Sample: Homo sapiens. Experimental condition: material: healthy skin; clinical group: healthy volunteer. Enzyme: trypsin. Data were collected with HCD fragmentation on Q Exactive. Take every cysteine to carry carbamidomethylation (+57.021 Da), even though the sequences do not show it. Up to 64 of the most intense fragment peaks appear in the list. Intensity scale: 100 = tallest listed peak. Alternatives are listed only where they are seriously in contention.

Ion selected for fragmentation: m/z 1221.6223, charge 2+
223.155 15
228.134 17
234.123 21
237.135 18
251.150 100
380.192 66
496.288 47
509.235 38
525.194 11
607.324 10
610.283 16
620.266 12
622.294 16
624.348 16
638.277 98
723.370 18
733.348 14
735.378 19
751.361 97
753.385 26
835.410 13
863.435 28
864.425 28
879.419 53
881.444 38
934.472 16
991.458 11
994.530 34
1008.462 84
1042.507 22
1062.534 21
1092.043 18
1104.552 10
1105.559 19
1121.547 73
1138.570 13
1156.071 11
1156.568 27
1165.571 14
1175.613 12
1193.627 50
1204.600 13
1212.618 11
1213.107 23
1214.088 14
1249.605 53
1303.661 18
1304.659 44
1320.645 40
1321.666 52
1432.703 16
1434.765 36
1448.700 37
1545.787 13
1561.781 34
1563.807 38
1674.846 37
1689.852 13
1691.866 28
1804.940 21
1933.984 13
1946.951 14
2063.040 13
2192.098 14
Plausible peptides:
1) LHEEEIQELQAQIQEQHVQI, probability 0.99
Modified residues: none; Elemental formula: C105H168N30O37; Monoisotopic mass: 2441.2187 Da; Precursor mass error: +4.7 ppm; Matched intensity: 88%; Specificity: one end was not made by the enzyme; Order not fixed by the main ion series: L1-H2
Fragment annotation: y4+ 496.288, y5+ 624.348, y6+ 753.385, y7+ 881.444, y8+ 994.530, y10+ 1193.627, y12+ 1434.765, y13+ 1563.807, y14+ 1691.866, y15+ 1804.940, y16+ 1933.984, y17+ 2063.040, y18+ 2192.098, b2+ 251.150, b3+ 380.192, b4+ 509.235, b5+ 638.277, b6+ 751.361, b7+ 879.419, b8+ 1008.462, b9+ 1121.547, b10+ 1249.605, b11+ 1320.645, b12+ 1448.700, b13+ 1561.781, b14+ 1689.852, b16+ 1946.951, b17++ 1042.507, b18++ 1092.043, b19++ 1156.071, y5-NH3+ 607.324, y6-H2O+ 735.378, y7-H2O+ 863.435, y7-NH3+ 864.425, y9-NH3+ 1105.559, y10-H2O+ 1175.613, y11-H2O+ 1303.661, y11-NH3+ 1304.659, y13-H2O+ 1545.787, y14-NH3+ 1674.846, y19-NH3++ 1156.568, b5-H2O+ 620.266, b6-H2O+ 733.348, a2+ 223.155, a5+ 610.283, a6+ 723.370, precursor-H2O++ 1212.618, precursor-NH3++ 1213.107, int VQ 228.134, int HV 237.135, int HEEE 525.194